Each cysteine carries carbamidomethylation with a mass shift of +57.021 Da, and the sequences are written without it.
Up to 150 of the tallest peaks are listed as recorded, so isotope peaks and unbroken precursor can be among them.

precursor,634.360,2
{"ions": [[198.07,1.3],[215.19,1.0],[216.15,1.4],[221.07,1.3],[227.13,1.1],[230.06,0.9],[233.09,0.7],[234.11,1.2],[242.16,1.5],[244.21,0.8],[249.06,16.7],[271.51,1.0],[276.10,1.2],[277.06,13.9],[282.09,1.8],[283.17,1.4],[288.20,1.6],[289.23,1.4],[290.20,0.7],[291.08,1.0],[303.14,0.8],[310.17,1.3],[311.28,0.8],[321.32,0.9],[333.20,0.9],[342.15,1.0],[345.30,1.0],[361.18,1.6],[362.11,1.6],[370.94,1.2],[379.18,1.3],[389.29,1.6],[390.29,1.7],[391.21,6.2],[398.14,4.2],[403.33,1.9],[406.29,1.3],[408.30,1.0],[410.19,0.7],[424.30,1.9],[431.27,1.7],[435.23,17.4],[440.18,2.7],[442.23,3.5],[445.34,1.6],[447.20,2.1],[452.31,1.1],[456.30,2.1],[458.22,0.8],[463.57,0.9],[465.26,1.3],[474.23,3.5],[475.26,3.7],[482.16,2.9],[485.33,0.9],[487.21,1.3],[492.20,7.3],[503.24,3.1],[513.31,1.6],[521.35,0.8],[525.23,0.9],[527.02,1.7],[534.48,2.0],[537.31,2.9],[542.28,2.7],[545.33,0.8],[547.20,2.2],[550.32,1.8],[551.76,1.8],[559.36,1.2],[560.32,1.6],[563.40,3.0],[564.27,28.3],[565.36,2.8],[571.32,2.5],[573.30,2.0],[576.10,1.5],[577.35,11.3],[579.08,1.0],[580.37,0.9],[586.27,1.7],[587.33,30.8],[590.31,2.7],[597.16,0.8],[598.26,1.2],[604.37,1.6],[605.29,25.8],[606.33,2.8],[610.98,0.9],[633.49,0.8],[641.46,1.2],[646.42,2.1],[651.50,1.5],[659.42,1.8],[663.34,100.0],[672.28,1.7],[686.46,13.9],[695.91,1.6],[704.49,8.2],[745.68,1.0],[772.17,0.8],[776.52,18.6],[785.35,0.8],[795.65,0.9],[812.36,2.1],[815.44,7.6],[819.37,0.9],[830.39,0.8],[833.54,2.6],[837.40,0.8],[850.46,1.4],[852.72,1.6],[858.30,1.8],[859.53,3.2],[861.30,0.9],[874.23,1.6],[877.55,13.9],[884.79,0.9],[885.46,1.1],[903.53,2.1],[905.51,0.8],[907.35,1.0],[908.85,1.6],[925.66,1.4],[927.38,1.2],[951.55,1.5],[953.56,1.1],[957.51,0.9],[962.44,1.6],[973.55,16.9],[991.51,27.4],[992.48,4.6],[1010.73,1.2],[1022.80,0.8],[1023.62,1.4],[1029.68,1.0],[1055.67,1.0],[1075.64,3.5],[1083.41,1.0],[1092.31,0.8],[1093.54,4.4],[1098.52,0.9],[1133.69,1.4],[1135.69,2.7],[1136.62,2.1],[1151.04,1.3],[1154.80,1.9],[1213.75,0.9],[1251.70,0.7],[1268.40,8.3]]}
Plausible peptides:
* IYNTLVEFLR - 99%
Matched intensity: 67%
Bond coverage: 7 of 9
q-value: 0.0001
Measured neutral mass: 1266.705 Da
Order taken from the database: I1-Y2, F8-L9
Peak assignments: 663.34 = y(5); 587.33 = b(5)-H2O; 564.27 = y(4); 991.51 = y(8); 605.29 = b(5); 776.52 = y(6); 435.23 = y(3); 973.55 = y(8)-H2O; 249.06 = a(2); 277.06 = b(2); 686.46 = b(6)-H2O; 877.55 = y(7); 704.49 = b(6); 815.44 = b(7)-H2O; 492.20 = b(4); 391.21 = b(3); 992.48 = y(8) M+1; 1093.54 = b(9); 475.26 = b(4)-NH3; 1075.64 = b(9)-H2O; 474.23 = b(4)-H2O; 859.53 = y(7)-H2O; 606.33 = b(5) M+1; 565.36 = y(4) M+1; 833.54 = b(7); 547.20 = y(4)-NH3; 646.42 = y(5)-NH3

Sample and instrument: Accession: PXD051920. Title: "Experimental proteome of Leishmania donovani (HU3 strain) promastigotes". The sample was sourced from Leishmania donovani. The sample: strain: HU3; material: promastigote cells; time: mid-logarithmic growth phase; medium: RPMI with 10% fetal bovine serum and hemin. The protease here was trypsin. These spectra were measured on LTQ Orbitrap Velos. MS2 resolution: low (0.5 m/z tolerance).